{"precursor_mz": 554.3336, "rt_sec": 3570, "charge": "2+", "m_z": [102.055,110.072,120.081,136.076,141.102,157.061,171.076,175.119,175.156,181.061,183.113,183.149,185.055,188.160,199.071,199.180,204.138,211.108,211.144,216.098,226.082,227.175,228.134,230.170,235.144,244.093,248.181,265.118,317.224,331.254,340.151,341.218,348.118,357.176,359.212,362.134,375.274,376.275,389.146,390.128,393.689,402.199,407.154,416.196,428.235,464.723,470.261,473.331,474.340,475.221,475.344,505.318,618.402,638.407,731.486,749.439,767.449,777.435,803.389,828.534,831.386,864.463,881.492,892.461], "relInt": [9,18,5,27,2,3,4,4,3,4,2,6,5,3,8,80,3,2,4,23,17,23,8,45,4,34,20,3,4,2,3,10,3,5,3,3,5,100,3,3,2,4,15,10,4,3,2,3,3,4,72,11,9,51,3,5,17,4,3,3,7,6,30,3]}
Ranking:
1. LINEYVK(tmt) | confident, 98%
Modified residues: a TMT 6/10/11-plex tag on K7
Molecular formula: C49[13C]4H87N10[15N]O14
Intensity explained: 74%
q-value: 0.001
Neutral mass: 1106.653 Da
Marked peaks: y1+ 376.275 | a2+ 199.180 | y2+ 475.344 | y3+ 638.407 | tag ion 230.170 | internal NE 244.093 | y5+ 881.492 | imm Y 136.076 | internal NE-CO 216.098 | b2+ 227.175 | internal NE-H2O 226.082 | y4+ 767.449 | internal NEY 407.154 | b3+ 341.218 | imm E 102.055 | internal IN 228.134 | y5-NH3+ 864.463 | internal INE 357.176 | y4-H2O+ 749.439 | internal NEY-H2O 389.146 | b4+ 470.261

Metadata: The material is from Bos taurus. The sample: material: serum. Proteins were proteolysed with trypsin. The data come from Q Exactive.